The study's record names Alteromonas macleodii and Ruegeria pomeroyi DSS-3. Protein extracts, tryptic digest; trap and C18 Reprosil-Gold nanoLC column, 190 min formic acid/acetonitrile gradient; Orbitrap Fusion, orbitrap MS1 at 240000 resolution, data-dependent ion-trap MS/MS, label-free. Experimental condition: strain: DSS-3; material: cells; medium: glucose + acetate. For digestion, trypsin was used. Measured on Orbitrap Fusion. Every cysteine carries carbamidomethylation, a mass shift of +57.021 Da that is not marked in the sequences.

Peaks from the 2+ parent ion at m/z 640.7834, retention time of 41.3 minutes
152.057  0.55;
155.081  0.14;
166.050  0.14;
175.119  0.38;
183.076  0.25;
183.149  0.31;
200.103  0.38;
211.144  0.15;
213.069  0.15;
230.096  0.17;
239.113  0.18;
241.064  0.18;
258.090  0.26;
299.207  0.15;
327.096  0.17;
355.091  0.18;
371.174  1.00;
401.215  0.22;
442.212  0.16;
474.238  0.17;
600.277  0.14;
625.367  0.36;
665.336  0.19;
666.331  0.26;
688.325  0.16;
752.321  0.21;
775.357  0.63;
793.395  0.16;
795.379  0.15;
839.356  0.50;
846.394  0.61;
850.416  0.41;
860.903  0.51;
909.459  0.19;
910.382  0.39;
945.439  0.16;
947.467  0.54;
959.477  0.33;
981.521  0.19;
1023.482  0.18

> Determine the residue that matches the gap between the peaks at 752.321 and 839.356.
A residue mass of 87.032, that of serine (S), matches the observed gap of 87.035.

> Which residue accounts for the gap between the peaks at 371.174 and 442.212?
The residue mass of alanine (A) is 71.037, which matches the gap of 71.038.

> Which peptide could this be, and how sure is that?
CPLASTEEM[Oxidation]AR (prob. 99%)

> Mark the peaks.
y1 at 175.12; y6 at 752.32; y7 at 839.36; y9 at 1023.48; b2 at 258.09; b3 at 371.17; b4 at 442.21; y6-CH4SO at 688.33; y7-CH4SO at 775.36; y8-CH4SO at 846.39; y9-CH4SO at 959.48; a2 at 230.10
Apparently also in the isolation window: AQAESRDNTPGGATFNGAR [z=3] - b2 at 200.10; y6 at 665.34; y8 at 793.40; y9 at 850.42; y10 at 947.47